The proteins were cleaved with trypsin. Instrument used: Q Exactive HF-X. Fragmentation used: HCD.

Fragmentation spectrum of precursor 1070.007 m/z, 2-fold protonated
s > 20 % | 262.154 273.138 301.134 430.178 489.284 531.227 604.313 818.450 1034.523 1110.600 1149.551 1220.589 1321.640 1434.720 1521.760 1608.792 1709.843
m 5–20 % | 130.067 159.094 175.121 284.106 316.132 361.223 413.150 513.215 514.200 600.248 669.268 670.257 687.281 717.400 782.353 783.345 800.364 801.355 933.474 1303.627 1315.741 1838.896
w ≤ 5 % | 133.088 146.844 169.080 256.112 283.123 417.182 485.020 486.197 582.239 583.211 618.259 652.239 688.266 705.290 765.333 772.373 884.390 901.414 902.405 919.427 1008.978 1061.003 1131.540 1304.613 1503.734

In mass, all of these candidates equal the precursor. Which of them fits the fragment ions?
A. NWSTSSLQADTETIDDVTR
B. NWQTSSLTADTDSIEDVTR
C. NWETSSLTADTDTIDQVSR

C, peptide NWETSSLTADTDTIDQVSR.

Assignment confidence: 0.99
Ion assignments: imm(W) (159.094), y1 (175.121), y2 (262.154), a2 (273.138), b2-H2O (283.123), b2-NH3 (284.106), b2 (301.134), int WE (316.132), y3 (361.223), b3-NH3 (413.150), int WET (417.182), b3 (430.178), y4 (489.284), b4-H2O (513.215), b4-NH3 (514.200), b4 (531.227), b5-H2O (600.248), y5 (604.313), b5 (618.259), b6-H2O (687.281), b6-NH3 (688.266), b6 (705.290), y6 (717.400), b7-H2O (800.364), b7-NH3 (801.355), y7 (818.450), b8-H2O (901.414), b8-NH3 (902.405), b8 (919.427), y8 (933.474), y9 (1034.523), precursor-H2O^2 (1061.003), y10-H2O (1131.540), y10 (1149.551), y11 (1220.589), y12-H2O (1303.627), y12-NH3 (1304.613), y12 (1321.640), y13 (1434.720), y14 (1521.760), y15 (1608.792), y16 (1709.843), y17 (1838.896)